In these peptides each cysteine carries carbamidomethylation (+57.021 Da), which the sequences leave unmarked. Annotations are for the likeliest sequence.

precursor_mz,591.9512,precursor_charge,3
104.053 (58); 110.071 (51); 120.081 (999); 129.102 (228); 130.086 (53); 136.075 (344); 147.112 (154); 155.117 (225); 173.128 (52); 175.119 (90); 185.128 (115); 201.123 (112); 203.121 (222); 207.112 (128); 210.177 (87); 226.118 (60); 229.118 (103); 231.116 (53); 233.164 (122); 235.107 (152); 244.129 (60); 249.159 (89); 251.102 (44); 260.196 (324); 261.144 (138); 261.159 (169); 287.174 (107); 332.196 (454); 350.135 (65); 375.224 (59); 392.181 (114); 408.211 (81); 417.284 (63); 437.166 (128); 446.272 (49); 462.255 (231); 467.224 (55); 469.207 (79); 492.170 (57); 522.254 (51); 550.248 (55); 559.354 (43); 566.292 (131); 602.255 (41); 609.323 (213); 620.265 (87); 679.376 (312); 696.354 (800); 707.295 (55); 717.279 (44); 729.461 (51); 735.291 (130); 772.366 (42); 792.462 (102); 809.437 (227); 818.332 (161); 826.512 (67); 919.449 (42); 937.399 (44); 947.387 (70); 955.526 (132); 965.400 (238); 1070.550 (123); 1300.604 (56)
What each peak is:
* 147.112 = y1 +K
* 260.196 = y2 +L
* 375.224 = y3 +D
* 462.255 = y4 +S
* 609.323 = y5 +F
* 696.354 = y6 +S
* 809.437 = y7 +I
* 1300.604 = y12
* 772.366 = y14^2 +DK
* 231.116 = b2 +VM
* 818.332 = b8
* 965.400 = b9 +F
* 129.102 = y1-H2O
* 130.086 = y1-NH3
* 947.387 = b9-H2O
* 203.121 = a2
* 173.128 = internal IS-CO
* 201.123 = internal IS
* 207.112 = internal SF-CO
* 229.118 = internal DL
* 233.164 = internal FI-CO
* 235.107 = internal SF
* 244.129 = internal DK
* 261.159 = internal FI
* 350.135 = internal FSD
* 437.166 = internal SFSD
* 104.053 = imm. M
* 120.081 = imm. F
Best match: VMDKDGDGFISFSDLK 0.99
Chemical formula: C78H120N18O27S
Calculated mass: 1772.8291 Da
Intensity explained: 58%
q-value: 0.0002
Protein: Calmodulin-like isoform X1 (LOC116309065, A0A6P8J5S5)
Location: 127-142

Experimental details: The sample originates from Actinia fragacea. Recorded for this sample: extract: SDT buffer protein extract, trypsin digest. Digestion: trypsin. Acquired on Q Exactive HF.